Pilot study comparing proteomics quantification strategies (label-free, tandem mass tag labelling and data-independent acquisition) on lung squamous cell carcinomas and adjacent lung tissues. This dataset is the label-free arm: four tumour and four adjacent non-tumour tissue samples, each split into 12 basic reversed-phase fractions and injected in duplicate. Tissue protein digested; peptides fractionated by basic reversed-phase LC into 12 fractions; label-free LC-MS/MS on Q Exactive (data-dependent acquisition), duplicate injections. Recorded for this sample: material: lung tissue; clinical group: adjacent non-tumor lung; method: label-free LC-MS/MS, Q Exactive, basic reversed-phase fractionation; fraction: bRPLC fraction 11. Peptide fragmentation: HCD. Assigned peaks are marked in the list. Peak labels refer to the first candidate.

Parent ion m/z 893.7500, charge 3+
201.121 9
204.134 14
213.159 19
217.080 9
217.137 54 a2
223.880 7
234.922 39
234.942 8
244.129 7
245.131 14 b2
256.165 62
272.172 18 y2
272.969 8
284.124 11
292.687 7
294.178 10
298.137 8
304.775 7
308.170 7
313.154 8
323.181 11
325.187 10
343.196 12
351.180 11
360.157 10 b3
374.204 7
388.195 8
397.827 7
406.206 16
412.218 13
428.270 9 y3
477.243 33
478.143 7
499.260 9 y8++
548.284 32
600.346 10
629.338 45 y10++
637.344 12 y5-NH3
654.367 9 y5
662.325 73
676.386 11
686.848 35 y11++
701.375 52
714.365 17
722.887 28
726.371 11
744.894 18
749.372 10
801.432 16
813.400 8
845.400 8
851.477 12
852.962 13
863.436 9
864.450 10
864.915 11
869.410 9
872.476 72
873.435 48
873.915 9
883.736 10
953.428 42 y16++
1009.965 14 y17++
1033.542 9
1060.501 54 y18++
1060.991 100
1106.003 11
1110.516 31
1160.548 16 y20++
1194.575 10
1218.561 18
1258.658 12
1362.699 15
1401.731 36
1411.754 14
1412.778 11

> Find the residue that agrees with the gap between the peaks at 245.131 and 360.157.
The peaks are 115.026 apart, matching aspartate (D) with residue mass 115.027.

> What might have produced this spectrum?
MLDTVTLC[+57.0215]GNSDDFLSQQPERPR
Confidence in the match: high
Could also be: -

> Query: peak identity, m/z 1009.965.
That peak, m/z 1009.965, is y17++: the last 17 residues (LCGNSDDFLSQQPERPR), charge 2+.

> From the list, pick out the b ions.
b2 and b3.

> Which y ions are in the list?
y2, y3, y5, y8, y10, y11, y16, y17, y18 and y20.

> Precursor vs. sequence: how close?
The deviation from the calculated m/z of 893.7549 is -5.5 ppm.